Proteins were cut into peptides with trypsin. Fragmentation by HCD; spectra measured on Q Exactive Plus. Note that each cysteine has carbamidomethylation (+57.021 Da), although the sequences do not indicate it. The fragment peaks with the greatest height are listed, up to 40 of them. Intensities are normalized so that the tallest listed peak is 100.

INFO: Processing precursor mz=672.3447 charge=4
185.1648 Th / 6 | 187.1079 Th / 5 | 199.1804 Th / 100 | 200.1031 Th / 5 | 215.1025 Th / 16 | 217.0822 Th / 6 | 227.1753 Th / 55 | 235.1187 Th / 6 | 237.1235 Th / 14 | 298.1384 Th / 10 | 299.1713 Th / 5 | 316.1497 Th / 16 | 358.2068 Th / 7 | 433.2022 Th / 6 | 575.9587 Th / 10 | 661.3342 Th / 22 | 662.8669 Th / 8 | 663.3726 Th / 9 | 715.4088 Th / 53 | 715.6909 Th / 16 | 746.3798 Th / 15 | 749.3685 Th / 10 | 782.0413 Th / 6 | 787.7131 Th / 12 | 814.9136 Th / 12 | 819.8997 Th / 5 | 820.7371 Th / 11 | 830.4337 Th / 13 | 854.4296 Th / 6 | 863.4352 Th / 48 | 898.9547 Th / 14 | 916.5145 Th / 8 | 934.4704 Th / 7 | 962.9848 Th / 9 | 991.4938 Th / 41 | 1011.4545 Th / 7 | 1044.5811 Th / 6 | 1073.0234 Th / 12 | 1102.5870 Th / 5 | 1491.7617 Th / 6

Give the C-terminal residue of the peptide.
Arginine, i.e. R.

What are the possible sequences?
1. IIVDTYGGAAPHGGGAFSGKDPTKVDR	99%

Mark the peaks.
VD-CO internal at 187.1079, a2 at 199.1804, GAA internal at 200.1031, VD internal at 215.1025, DT internal at 217.0822, b2 at 227.1753, PH internal at 235.1187, VDT-H2O internal at 298.1384, VDT internal at 316.1497, y6++ at 358.2068, y17+++ at 575.9587, y21+++ at 661.3342, y6 at 715.4088, y22+++ at 715.6909, y15++ at 746.3798, y23+++ at 749.3685, y24+++ at 787.7131, y16++ at 814.9136, y25+++ at 820.7371, y7 at 830.4337, y17-H2O++ at 854.4296, y17++ at 863.4352, y18++ at 898.9547, y19++ at 934.4704, y20++ at 962.9848, y21++ at 991.4938, y22++ at 1073.0234, y10 at 1102.5870, y15 at 1491.7617

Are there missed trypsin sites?
2 found, after K20 and K24.